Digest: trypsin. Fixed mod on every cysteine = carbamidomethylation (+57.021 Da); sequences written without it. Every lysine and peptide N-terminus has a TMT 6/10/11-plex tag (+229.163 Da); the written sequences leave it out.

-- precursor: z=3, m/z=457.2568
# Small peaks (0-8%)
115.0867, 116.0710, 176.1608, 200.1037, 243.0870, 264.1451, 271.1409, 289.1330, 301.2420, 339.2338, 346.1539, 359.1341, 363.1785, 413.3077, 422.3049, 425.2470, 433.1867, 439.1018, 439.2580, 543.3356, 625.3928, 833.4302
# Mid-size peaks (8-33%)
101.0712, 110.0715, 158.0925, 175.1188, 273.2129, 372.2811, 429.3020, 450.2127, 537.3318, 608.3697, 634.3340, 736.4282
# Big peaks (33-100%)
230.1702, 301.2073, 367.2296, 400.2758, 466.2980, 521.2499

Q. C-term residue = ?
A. Arginine [R].

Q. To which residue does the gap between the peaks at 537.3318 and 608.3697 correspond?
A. The separation is 71.0379, consistent with alanine (A) at residue mass 71.0371.

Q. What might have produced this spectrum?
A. {"HVAAQIASGMR": "99%"}

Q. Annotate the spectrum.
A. 101.0712 imm. Q | 110.0715 imm. H | 158.0925 y1-NH3 | 175.1188 y1 | 200.1037 internal AQ | 230.1702 tag ion | 271.1409 internal AAQ | 289.1330 y2-NH3 | 339.2338 a1 | 346.1539 y3-NH3 | 363.1785 y3 | 367.2296 b1 | 433.1867 y4-NH3 | 450.2127 y4 | 466.2980 b2 | 521.2499 y5 | 537.3318 b3 | 608.3697 b4 | 634.3340 y6 | 736.4282 b5 | 833.4302 y8

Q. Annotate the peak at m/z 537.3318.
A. m/z 537.3318: b3, the first 3 residues (HVA), charge 1+.

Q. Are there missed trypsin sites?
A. None.